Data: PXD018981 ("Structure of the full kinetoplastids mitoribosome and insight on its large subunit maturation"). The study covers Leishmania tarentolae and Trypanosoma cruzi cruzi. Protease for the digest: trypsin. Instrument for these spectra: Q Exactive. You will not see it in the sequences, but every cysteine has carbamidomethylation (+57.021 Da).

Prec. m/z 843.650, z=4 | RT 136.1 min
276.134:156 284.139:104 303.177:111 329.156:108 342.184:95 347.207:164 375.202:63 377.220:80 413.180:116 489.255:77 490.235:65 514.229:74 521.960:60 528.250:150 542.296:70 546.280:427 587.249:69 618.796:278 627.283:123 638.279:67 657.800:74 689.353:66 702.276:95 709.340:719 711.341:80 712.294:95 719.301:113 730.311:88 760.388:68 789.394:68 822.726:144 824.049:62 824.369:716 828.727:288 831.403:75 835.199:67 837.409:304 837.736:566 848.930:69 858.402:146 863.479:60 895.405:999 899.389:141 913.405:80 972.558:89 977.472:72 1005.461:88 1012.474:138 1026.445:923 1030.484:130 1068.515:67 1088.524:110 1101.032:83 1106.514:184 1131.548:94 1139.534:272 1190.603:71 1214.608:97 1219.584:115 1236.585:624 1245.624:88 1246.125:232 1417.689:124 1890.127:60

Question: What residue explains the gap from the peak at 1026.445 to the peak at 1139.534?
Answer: Observed difference: 113.089. Matching residue: leucine or isoleucine (L/I). Residue mass: 113.084.

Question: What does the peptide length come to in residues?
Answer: 29 residues long.

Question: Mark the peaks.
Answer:
276.13 b(3)+
284.14 internal PW
303.18 y(2)+
342.18 internal PLM
347.21 a(4)+
375.20 b(4)+
377.22 internal TFK
413.18 internal PWE
489.26 y(3)+
490.24 b(5)+
514.23 internal PWET
528.25 internal PLMAD
546.28 y(4)+
587.25 b(6)-H2O+
618.80 y(10)++
702.28 b(7)-NH3+
709.34 y(5)+
719.30 b(7)+
824.37 y(6)+
895.41 y(7)+
899.39 b(9)-H2O+
1012.47 b(10)-H2O+
1026.45 y(8)+
1030.48 b(10)+
1068.52 b(19)++
1131.55 b(11)+
1139.53 y(9)+
1219.58 y(20)-NH3++
1236.59 y(10)+

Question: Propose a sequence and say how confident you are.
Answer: FAGVDDNPTITFKPWETSEPLMADYGWQR
ID confidence: very high

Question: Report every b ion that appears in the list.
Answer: b3, b4, b5, b7, b10, b11 and b19.

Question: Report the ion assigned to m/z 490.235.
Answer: That's b(5)+ at m/z 490.235, in other words the first 5 residues (FAGVD), charge 1+.